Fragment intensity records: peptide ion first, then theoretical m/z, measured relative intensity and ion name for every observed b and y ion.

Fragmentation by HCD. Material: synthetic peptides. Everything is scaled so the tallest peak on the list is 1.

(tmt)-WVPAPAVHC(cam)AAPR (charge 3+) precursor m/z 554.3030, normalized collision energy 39
<peaks>
1) {175.119, 0.160} y(1)+
2) {272.172, 0.100} y(2)+
3) {343.209, 0.080} y(3)+
4) {356.171, 0.320} y(6)++
5) {405.706, 0.030} y(7)++
6) {414.246, 0.260} y(4)+
7) {416.250, 0.380} b(1)+
8) {489.751, 0.120} y(9)++
9) {515.318, 1.000} b(2)+
10) {544.316, 0.030} b(8)++
11) {573.795, 0.020} y(11)++
12) {574.277, 0.640} y(5)+
13) {612.371, 0.050} b(3)+
14) {683.408, 0.610} b(4)+
15) {711.336, 0.430} y(6)+
16) {780.461, 0.010} b(5)+
17) {810.404, 0.130} y(7)+
18) {851.498, 0.170} b(6)+
19) {881.441, 0.090} y(8)+
20) {950.566, 0.170} b(7)+
21) {978.494, 0.140} y(9)+
22) {1049.531, 0.020} y(10)+
23) {1146.584, 0.030} y(11)+
</peaks>

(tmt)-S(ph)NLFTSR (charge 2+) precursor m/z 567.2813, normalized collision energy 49
<peaks>
1) {175.119, 1.000} y(1)+
2) {262.151, 0.210} y(2)+
3) {363.199, 0.160} y(3)+
4) {397.169, 0.070} b(1)+
5) {510.267, 0.160} y(4)+
6) {511.211, 0.070} b(2)+
7) {623.351, 0.080} y(5)+
8) {624.296, 0.070} b(3)+
9) {737.394, 0.050} y(6)+
</peaks>

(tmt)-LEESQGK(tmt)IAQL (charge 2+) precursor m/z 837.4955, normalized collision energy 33
<peaks>
1) {260.160, 0.040} y(2)+
2) {331.198, 0.020} y(3)+
3) {343.254, 0.280} b(1)+
4) {472.297, 0.250} b(2)+
5) {601.339, 0.230} b(3)+
6) {601.851, 0.070} y(9)++
7) {615.858, 0.510} b(7)++
8) {672.400, 0.720} b(8)++
9) {688.371, 0.080} b(4)+
10) {707.919, 0.880} b(9)++
11) {771.948, 1.000} b(10)++
12) {801.540, 0.050} y(5)+
13) {816.430, 0.130} b(5)+
14) {858.561, 0.160} y(6)+
15) {873.452, 0.050} b(6)+
16) {986.620, 0.070} y(7)+
17) {1073.652, 0.140} y(8)+
18) {1202.694, 0.160} y(9)+
19) {1230.709, 0.030} b(7)+
20) {1331.737, 0.150} y(10)+
</peaks>

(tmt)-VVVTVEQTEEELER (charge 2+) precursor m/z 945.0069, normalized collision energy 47
<peaks>
1) {175.119, 0.620} y(1)+
2) {304.162, 0.070} y(2)+
3) {329.239, 1.000} b(1)+
4) {417.246, 0.150} y(3)+
5) {428.307, 0.610} b(2)+
6) {527.375, 0.310} b(3)+
7) {546.288, 0.130} y(4)+
8) {628.423, 0.300} b(4)+
9) {675.331, 0.090} y(5)+
10) {727.492, 0.110} b(5)+
11) {804.373, 0.030} y(6)+
12) {856.534, 0.110} b(6)+
13) {905.421, 0.020} y(7)+
14) {984.593, 0.020} b(7)+
15) {1033.480, 0.030} y(8)+
16) {1162.522, 0.010} y(9)+
17) {1261.591, 0.010} y(10)+
18) {1362.638, 0.020} y(11)+
19) {1461.707, 0.010} y(12)+
</peaks>

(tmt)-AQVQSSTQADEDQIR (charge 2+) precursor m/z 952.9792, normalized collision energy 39
<peaks>
1) {175.119, 0.450} y(1)+
2) {288.203, 0.080} y(2)+
3) {301.207, 0.580} b(1)+
4) {416.262, 1.000} y(3)+
5) {429.266, 0.960} b(2)+
6) {528.334, 0.390} b(3)+
7) {531.289, 0.200} y(4)+
8) {656.393, 0.460} b(4)+
9) {660.331, 0.630} y(5)+
10) {743.425, 0.190} b(5)+
11) {775.358, 0.080} y(6)+
12) {830.457, 0.130} b(6)+
13) {846.395, 0.090} y(7)+
14) {931.505, 0.100} b(7)+
15) {974.454, 0.060} y(8)+
16) {1059.563, 0.100} b(8)+
17) {1075.501, 0.090} y(9)+
18) {1130.600, 0.050} b(9)+
19) {1162.533, 0.090} y(10)+
20) {1245.627, 0.150} b(10)+
21) {1249.566, 0.180} y(11)+
22) {1374.670, 0.030} b(11)+
23) {1377.624, 0.130} y(12)+
24) {1476.693, 0.110} y(13)+
25) {1489.697, 0.080} b(12)+
26) {1604.751, 0.040} y(14)+
27) {1730.839, 0.030} b(14)+
</peaks>

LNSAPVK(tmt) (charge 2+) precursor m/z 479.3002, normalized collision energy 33
<peaks>
1) {228.134, 0.190} b(2)+
2) {315.166, 0.150} b(3)+
3) {322.221, 0.020} y(4)++
4) {376.276, 0.220} y(1)+
5) {386.203, 0.020} b(4)+
6) {475.344, 0.070} y(2)+
7) {572.397, 1.000} y(3)+
8) {643.434, 0.090} y(4)+
9) {730.466, 0.160} y(5)+
</peaks>

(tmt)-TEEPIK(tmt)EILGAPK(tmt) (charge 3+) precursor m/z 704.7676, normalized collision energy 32
<peaks>
1) {331.218, 0.120} b(1)+
2) {376.276, 0.080} y(1)+
3) {460.260, 0.200} b(2)+
4) {473.328, 0.920} y(2)+
5) {544.366, 0.160} y(3)+
6) {578.853, 0.280} b(6)++
7) {589.303, 0.320} b(3)+
8) {601.387, 0.680} y(4)+
9) {643.374, 0.840} b(7)++
10) {657.431, 0.160} y(8)++
11) {699.916, 1.000} b(8)++
12) {714.471, 0.560} y(5)+
13) {756.458, 0.840} b(9)++
14) {762.500, 0.520} y(10)++
15) {784.969, 0.440} b(10)++
16) {799.440, 0.080} b(5)+
17) {820.487, 0.680} b(11)++
18) {827.021, 0.200} y(11)++
19) {827.555, 0.320} y(6)+
20) {891.542, 0.160} y(12)++
21) {956.598, 0.120} y(7)+
22) {1639.967, 0.040} b(11)+
</peaks>